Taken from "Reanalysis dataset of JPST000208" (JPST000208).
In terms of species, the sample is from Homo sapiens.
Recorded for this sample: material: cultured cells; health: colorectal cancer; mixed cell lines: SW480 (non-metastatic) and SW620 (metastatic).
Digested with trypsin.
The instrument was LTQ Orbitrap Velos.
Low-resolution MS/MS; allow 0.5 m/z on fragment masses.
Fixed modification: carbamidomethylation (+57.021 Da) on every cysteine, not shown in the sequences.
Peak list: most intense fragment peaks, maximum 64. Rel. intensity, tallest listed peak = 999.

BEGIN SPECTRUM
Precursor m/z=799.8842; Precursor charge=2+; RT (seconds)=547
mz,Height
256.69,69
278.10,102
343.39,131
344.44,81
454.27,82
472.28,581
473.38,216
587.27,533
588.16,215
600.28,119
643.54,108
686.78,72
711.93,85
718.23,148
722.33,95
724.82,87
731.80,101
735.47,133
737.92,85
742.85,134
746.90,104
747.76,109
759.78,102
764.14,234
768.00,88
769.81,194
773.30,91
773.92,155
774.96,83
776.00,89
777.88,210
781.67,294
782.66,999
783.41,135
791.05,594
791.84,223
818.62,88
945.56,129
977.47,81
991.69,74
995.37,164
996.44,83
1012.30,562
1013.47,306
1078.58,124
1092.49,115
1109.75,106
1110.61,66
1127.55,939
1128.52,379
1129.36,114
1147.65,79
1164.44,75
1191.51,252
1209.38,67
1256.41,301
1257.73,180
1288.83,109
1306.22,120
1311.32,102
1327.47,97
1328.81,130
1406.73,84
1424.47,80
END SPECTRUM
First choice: HRNLSSTTDDEAPR
Estimated confidence: 0.99
Alternatives: none in contention
Modifications: none; Matched intensity: 49%; Backbone bonds with an ion: 8 of 13; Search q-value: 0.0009; Measured neutral mass: 1597.754 Da
What each peak is: y3+ 343.39, y4+ 472.28, y5+ 587.27, y9+ 991.69, y10+ 1078.58, y11+ 1191.51, b9+ 1012.30, b10+ 1127.55, b11+ 1256.41, b12+ 1327.47, b13+ 1424.47, y4-H2O+ 454.27, b9-NH3+ 995.37, b13-H2O+ 1406.73, p-H2O++ 791.05, y4+ isotope 473.38, y5+ isotope 588.16, b9-NH3+ isotope 996.44, b9+ isotope 1013.47, b10+ isotope 1128.52